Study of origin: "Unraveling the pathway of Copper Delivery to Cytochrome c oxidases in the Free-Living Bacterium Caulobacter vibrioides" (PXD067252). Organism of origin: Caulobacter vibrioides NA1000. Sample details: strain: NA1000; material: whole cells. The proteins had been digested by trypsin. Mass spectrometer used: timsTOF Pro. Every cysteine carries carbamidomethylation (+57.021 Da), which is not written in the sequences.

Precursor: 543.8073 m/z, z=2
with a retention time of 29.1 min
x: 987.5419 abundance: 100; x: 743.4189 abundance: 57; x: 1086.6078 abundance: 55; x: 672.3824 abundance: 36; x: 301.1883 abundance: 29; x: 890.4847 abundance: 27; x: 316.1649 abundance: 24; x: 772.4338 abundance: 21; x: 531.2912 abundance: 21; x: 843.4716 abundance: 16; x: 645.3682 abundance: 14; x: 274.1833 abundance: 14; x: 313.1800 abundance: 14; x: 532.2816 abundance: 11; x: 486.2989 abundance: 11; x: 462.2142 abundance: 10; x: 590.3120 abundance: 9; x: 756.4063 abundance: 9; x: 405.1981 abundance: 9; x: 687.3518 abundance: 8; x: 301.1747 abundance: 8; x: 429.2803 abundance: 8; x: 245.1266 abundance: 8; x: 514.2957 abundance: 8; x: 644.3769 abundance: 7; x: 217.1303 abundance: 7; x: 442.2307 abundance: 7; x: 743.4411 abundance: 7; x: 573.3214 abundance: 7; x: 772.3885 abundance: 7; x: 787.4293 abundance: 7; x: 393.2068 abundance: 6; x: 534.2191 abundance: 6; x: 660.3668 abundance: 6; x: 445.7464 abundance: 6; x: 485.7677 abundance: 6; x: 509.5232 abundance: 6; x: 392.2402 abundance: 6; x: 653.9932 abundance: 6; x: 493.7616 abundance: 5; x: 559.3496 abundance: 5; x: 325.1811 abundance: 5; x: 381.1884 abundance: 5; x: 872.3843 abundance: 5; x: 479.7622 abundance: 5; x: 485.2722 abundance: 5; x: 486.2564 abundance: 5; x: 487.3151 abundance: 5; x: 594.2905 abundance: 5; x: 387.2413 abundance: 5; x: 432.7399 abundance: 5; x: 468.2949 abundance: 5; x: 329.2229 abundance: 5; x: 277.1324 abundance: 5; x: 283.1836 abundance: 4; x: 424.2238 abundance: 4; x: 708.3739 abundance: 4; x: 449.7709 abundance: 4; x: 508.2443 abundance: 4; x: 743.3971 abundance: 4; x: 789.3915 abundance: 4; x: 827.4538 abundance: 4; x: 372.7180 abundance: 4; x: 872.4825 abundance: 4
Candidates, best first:
- VPFAWGKPGK, very high
Error: -2.0 ppm; Intensity explained: 49%; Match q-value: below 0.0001; Source protein: Periplasmic protein (CCNA_03156, A0A0H3CCI1); Protein's organism: Caulobacter vibrioides; Precursor neutral mass: 1085.600 Da
Peak assignments: y3 301.1883, int. PFA 316.1649, y4 429.2803, y8²⁺ 445.7464, int. FAWG 462.2142, y5 486.2989, y6 672.3824, y7 743.4189, y8 890.4847, y9 987.5419, prec 1086.6078
Another precursor seems to contribute: ELAQLGAEVR [z=2] - b4 442.2307, y5 531.2912, y7 772.4338, y8 843.4716